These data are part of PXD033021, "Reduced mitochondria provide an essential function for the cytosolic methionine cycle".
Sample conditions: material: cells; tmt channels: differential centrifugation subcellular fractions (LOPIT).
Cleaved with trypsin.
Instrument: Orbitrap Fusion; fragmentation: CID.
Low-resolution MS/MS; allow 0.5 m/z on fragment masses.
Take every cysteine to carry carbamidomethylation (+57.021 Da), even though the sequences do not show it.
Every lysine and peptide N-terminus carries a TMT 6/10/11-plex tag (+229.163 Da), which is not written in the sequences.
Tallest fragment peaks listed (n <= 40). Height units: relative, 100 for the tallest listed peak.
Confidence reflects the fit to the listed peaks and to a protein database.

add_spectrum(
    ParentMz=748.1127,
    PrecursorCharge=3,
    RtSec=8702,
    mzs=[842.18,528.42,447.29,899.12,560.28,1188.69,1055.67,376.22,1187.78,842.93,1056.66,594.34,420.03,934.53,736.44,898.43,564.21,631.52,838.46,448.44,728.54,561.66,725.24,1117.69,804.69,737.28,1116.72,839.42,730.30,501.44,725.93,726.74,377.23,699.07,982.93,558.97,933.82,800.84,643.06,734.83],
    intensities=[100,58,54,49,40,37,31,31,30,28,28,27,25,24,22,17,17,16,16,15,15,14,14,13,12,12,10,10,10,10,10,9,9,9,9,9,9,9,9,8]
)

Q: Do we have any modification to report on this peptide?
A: Nope.

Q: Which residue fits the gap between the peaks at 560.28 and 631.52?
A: The difference is 71.24, which corresponds to alanine (A), residue mass 71.04.

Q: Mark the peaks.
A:
376.22: y(1)
447.29: y(2)
560.28: y(3)
631.52: y(4)
1055.67: y(8)
528.42: y(8)++
564.21: y(9)++
838.46: b(6)
501.44: b(7)++
1116.72: b(8)
558.97: b(8)++
1187.78: b(9)
643.06: b(10)++
842.18: b(14)++
898.43: b(15)++
934.53: b(16)++
594.34: b(9)++ or b(4)-H2O
377.23: y(1) 13C
448.44: y(2) 13C
839.42: b(6) 13C

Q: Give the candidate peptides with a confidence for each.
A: LPATLLYDAPNVNALAK
ID confidence: 99%
Next best: none found